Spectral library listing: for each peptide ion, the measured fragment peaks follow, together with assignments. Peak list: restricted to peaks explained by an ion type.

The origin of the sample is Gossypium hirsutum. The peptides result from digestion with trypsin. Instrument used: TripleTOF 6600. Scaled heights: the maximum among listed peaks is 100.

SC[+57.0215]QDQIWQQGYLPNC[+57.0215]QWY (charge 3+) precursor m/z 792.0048
• 101.07 = 5 = imm Q
• 136.08 = 17 = imm Y
• 159.09 = 48 = imm W
• 182.08 = 15 = y1
• 212.10 = 5 = int(PN)
• 248.07 = 2 = b2
• 289.10 = 6 = int(C[+57.0215]Q)
• 315.15 = 10 = int(WQ)
• 368.16 = 23 = y2
• 372.13 = 9 = int(PNC[+57.0215])
• 376.13 = 3 = b3
• 443.21 = 6 = int(WQQ)
• 491.16 = 5 = b4
• 500.20 = 47 = int(PNC[+57.0215]Q)
• 589.22 = 2 = int(NC[+57.0215]QW)
• 601.20 = 2 = b5-18
• 619.22 = 22 = b5
• 686.27 = 32 = int(PNC[+57.0215]QW)
• 714.29 = 6 = b6-18
• 732.30 = 71 = b6
• 850.32 = 13 = y6-17
• 867.35 = 100 = y6
• 918.38 = 37 = b7
• 980.43 = 30 = y7
• 1046.43 = 17 = b8
• 1174.51 = 23 = b9
• 1200.51 = 2 = y9
• 1231.52 = 49 = b10
• 1394.59 = 28 = b11
Confidence: confident, 99%

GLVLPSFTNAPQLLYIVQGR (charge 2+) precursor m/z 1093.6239
• 171.11 = 10 = b2
• 232.14 = 8 = y2
• 270.18 = 100 = b3
• 459.26 = 12 = y4
• 618.29 = 9 = int(PSFTNA)
• 735.42 = 7 = y6
• 848.49 = 11 = y7
• 902.49 = 98 = y16(2+)
• 1000.54 = 7 = b10
• 1186.69 = 47 = y10
• 1257.72 = 19 = y11
• 1371.78 = 12 = y12
• 1472.82 = 19 = y13
• 1785.96 = 14 = y16-18
• 1803.96 = 25 = y16
Confidence: confident, 99%

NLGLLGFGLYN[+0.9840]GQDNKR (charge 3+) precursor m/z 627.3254
• 136.07 = 1 = imm Y
• 200.14 = 41 = a2
• 228.13 = 28 = b2
• 284.20 = 2 = int(LGL)
• 285.16 = 12 = b3
• 370.24 = 1 = a4
• 375.20 = 1 = int(LGFG)
• 381.21 = 1 = b4-17
• 398.24 = 8 = b4
• 511.33 = 2 = b5
• 656.83 = 1 = y11(2+)
• 717.36 = 5 = y6
• 832.39 = 9 = y7
• 995.46 = 4 = y8
• 1165.55 = 5 = y10
• 1369.64 = 41 = y12
• 1464.71 = 1 = y13-18
• 1595.83 = 7 = y14
• 1652.82 = 100 = y15
Confidence: confident, 98%

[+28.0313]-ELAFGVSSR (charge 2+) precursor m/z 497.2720
• 120.08 = 26 = imm F
• 130.08 = 5 = a1
• 243.17 = 31 = a2
• 253.15 = 7 = b2-18
• 262.15 = 2 = y2
• 271.17 = 10 = b2
• 324.19 = 14 = b3-18
• 342.20 = 6 = b3
• 349.18 = 23 = y3
• 448.25 = 8 = y4
• 505.27 = 63 = y5
• 652.34 = 42 = y6
• 723.38 = 100 = y7
• 836.46 = 5 = y8
Confidence: fairly confident, 90%